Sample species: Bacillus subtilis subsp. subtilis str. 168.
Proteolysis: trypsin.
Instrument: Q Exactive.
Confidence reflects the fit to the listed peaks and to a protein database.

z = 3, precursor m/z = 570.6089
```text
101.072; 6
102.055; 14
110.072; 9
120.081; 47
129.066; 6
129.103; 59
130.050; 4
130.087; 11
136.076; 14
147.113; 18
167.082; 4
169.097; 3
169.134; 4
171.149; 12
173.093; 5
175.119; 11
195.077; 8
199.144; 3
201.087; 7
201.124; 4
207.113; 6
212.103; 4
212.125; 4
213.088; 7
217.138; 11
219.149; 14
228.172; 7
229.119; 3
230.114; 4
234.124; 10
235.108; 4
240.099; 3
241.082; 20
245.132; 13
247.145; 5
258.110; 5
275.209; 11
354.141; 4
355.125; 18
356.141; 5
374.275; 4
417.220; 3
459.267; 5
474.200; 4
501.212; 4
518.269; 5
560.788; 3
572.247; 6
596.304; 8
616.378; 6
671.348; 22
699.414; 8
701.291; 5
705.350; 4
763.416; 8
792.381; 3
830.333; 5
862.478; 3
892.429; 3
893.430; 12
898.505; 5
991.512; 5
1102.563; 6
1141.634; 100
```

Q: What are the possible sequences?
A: QENFAEEVM[Oxidation]NQVKK - near certain, 99%

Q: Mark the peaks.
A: a1 at 101.072, immonium E at 102.055, immonium F at 120.081, y1-H2O at 129.103, y1-NH3 at 130.087, y1 at 147.113, a2 at 230.114, b2-H2O at 240.099, b2-NH3 at 241.082, b2 at 258.110, y2 at 275.209, b3-H2O at 354.141, b3-NH3 at 355.125, y3 at 374.275, b4-H2O at 501.212, y9(2+) at 560.788, b5-H2O at 572.247, y10(2+) at 596.304, y5 at 616.378, y6-CH4SO at 699.414, b6-H2O at 701.291, y6 at 763.416, b7-H2O at 830.333, y7 at 862.478, y8 at 991.512, y9-H2O at 1102.563